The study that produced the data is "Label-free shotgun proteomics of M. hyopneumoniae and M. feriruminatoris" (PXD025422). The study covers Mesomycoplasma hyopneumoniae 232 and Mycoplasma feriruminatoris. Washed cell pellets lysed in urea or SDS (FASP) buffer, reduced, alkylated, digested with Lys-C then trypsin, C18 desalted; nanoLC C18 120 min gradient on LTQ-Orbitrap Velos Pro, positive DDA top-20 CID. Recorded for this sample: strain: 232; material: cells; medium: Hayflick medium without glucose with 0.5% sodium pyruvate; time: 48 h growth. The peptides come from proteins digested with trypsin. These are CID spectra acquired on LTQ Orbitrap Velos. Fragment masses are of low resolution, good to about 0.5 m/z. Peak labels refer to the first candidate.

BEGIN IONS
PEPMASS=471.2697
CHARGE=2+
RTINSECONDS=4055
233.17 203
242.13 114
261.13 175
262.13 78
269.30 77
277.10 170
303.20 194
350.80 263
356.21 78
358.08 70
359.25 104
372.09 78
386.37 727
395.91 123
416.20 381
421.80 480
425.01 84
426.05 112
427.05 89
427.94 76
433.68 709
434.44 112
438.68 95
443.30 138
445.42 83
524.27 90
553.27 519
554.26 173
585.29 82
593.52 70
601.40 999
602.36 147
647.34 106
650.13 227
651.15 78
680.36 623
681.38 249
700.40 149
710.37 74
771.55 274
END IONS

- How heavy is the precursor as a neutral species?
  940.525 Da, which is the difference m/z − 1.00728 multiplied by 2.

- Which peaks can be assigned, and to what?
    303.20 y3
  416.20 y4
  553.27 y5
  277.10 y5++
  700.40 y6
  350.80 y6++
  771.55 y7
  386.37 y7++
  421.80 y8++
  242.13 b3
  710.37 b7
  554.26 y5 isotope

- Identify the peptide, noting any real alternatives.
  VAAFHLAGR
Certainty: secure

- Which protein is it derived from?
  NADH oxidase (NOxase) (nox, Q601A3, Mesomycoplasma hyopneumoniae), residues 311 to 319.